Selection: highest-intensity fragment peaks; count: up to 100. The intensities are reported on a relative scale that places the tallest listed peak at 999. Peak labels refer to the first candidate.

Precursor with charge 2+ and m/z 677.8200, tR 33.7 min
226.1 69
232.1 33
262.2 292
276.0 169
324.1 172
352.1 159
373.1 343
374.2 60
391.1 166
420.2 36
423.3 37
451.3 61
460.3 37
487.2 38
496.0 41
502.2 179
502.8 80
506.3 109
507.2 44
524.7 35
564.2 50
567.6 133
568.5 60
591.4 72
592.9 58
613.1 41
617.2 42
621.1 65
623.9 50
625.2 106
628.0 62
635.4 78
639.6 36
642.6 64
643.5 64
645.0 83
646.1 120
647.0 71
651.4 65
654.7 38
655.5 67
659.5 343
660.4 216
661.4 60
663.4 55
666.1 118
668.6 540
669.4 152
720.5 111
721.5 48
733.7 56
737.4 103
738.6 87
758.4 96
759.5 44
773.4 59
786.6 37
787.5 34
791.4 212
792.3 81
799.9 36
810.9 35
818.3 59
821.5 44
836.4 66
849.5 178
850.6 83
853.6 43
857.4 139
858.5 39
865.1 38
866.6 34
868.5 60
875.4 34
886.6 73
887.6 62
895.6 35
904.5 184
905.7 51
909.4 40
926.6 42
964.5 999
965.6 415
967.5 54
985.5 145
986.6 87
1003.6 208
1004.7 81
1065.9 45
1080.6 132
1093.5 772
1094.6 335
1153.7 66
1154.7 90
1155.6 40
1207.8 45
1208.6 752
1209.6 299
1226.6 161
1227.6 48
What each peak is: y2 = 262.2; a2 = 324.1; b2 = 352.1; y3 = 391.1; a3 = 423.3; b3 = 451.3; y8++ = 502.2; y4 = 506.3; y4 isotope = 507.2; y5 = 635.4; prec-H2O++ = 668.6; b5 = 720.5; b5 isotope = 721.5; y6-H2O = 773.4; y6 = 791.4; y6 isotope = 792.3; a6 = 821.5; b6 = 849.5; b6 isotope = 850.6; y7 = 904.5; b7 = 964.5; b7 isotope = 965.6; y8-H2O = 985.5; y8-H2O isotope = 986.6; y8 = 1003.6; y8 isotope = 1004.7; b8 = 1093.5; b8 isotope = 1094.6; b9 = 1208.6; b9 isotope = 1209.6
Sequences that fit: {"[+57.0215]-YMVIREDEDK": "moderate, 75%"}
Precursor neutral mass: 1353.625 Da

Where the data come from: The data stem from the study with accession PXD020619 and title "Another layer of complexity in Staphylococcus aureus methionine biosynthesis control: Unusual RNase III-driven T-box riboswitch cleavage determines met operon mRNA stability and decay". Organism(s): Staphylococcus aureus subsp. aureus str. Newman. The sample: strain: Newman; material: cells; medium: chemically defined medium without methionine; treatment: methionine addition after methionine deprivation; dose: 10 mM methionine; time: 240 min after methionine addition; method: Orbitrap Elite, label-free. Proteins were cut into peptides with trypsin. The peptide ions were fragmented by CID. Fragment m/z values are accurate only to about 0.5.